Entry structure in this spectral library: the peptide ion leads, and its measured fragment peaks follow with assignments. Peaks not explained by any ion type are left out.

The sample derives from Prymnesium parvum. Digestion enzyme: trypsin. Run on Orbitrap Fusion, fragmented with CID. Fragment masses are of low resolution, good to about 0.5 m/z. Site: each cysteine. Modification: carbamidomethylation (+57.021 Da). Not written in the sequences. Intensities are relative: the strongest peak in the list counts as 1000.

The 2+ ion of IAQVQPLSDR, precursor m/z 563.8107
1. 175.2[64] y1
2. 313.2[228] b3
3. 377.1[84] y3
4. 412.2[130] b4
5. 471.8[1000] y8(2+)
6. 540.3[236] b5
7. 587.3[477] y5
8. 715.5[177] y6
9. 814.6[95] y7
10. 942.6[132] y8
11. 943.6[80] y8 13C
Estimated probability: 0.99